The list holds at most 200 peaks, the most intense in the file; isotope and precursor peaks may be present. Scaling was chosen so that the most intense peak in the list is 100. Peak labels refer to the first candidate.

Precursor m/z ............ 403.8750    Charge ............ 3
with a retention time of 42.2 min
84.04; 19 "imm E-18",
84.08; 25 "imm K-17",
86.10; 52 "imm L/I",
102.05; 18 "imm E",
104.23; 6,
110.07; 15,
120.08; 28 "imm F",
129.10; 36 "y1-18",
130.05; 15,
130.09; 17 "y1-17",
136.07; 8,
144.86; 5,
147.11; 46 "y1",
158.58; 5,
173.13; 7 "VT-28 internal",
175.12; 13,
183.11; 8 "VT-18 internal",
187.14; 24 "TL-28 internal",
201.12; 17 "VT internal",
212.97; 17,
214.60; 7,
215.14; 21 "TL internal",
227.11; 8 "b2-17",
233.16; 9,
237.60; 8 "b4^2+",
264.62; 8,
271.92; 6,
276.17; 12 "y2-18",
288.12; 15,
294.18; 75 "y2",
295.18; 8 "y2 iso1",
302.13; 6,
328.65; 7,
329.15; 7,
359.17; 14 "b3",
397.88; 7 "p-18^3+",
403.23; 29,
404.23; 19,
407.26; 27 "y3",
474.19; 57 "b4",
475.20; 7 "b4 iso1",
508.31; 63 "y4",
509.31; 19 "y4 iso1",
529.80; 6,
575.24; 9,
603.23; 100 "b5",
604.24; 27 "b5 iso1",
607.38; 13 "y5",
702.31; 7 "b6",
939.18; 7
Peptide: SRDN(deam)EVTLFK (near certain)
PTMs: deamidation on N4
Backbone bonds with an ion: 7 of 9
Observed mass: 1208.603 Da
Residues whose order the peaks leave open: S1-D3

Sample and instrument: The sample comes from Bos taurus. Sample conditions: strain: German Holstein; material: kidney cortex and medulla; medium: total mixed ration, 15% crude protein. Proteins were proteolysed with trypsin. Which instrument? Q Exactive HF.